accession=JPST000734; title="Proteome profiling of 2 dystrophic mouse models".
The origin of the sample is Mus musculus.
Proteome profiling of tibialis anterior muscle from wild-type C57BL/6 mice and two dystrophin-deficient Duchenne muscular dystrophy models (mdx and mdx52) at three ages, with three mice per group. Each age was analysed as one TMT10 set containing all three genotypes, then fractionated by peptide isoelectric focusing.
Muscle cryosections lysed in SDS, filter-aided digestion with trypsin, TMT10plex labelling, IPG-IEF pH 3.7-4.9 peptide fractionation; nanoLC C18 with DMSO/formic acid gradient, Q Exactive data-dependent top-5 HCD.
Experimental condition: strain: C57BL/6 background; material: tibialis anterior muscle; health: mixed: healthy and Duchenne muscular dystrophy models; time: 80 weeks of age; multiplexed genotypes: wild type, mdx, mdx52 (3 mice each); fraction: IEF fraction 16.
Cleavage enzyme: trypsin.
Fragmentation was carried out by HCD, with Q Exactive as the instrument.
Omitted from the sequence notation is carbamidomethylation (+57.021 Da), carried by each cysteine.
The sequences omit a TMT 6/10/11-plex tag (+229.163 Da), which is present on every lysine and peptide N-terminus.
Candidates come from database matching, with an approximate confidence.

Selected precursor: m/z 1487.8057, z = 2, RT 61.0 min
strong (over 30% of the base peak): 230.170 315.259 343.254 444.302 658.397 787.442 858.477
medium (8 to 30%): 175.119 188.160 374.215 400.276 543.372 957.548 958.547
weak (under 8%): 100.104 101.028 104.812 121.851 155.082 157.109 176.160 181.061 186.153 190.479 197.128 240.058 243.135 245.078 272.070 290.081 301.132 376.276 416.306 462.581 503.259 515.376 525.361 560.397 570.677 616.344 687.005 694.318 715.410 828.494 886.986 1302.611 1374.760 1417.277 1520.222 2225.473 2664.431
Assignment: LTVDEAVQCELITSSSALLVLEAQR (99%)
PTMs: only the fixed ones
Calculated monoisotopic mass: 2973.5895 Da
Precursor mass error: +2.5 ppm
Share of listed intensity explained: 80%
Backbone bonds with an ion: 14 of 24
Protein: Dystonin (Dst, Q91ZU6)
Position in protein: 1830-1854
Organism: Mus musculus
Peak assignments:
mz,ion
157.109,y1-H2O
175.119,y1
230.170,whole tag
243.135,int(EL)
245.078,int(DE)
272.070,int(CE-H2O)
290.081,int(CE)
315.259,a1
343.254,b1
374.215,y3
416.306,a2
444.302,b2
503.259,y4
515.376,a3
525.361,b3-H2O
543.372,b3
616.344,y5
658.397,b4
715.410,y6
787.442,b5
828.494,y7
858.477,b6
957.548,b7
958.547,b7 iso1
1374.760,y13